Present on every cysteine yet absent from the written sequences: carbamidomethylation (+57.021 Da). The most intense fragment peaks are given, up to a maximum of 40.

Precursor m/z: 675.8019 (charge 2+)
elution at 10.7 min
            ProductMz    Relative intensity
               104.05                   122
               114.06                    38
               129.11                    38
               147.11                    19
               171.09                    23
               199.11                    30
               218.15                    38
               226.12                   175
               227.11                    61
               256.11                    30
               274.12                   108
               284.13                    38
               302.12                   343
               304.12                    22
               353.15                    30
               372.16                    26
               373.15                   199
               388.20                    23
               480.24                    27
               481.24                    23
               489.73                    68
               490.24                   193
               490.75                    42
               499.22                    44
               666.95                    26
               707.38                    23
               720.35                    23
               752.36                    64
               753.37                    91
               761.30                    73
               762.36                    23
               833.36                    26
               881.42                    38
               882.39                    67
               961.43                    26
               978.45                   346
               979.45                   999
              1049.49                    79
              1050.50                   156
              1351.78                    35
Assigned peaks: [(147.11, "y(1)"), (218.15, "y(2)"), (480.24, "y(4)"), (752.36, "y(7)"), (978.45, "y(9)"), (489.73, "y(9)++"), (1049.49, "y(10)"), (302.12, "b(3)"), (373.15, "b(4)"), (961.43, "y(9)-NH3"), (274.12, "a(3)"), (284.13, "PEG internal"), (499.22, "PEGSQ internal"), (104.05, "imm M")]
First choice: [Acetyl]-AGMAPEGSQFDAK, 99%
Mods: acetylation on the N-terminus
Monoisotopic mass: 1349.5922 Da
Mass error: -2.2 ppm
Share of listed intensity explained: 39%
Bonds covered: 6 of 12
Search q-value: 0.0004
Neutral mass: 1349.589 Da

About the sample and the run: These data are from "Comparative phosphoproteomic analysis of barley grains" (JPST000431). The study asks how abscisic acid signalling through protein phosphorylation changes during after-ripening, when barley seed dormancy is lost. Phosphoproteomes of embryos from barley grains were compared. Sample details: organism: Hordeum vulgare; material: seed embryo; extract: phosphopeptide enrichment (HAMMOC). Proteolysis was carried out with trypsin. Spectra from TripleTOF 5600.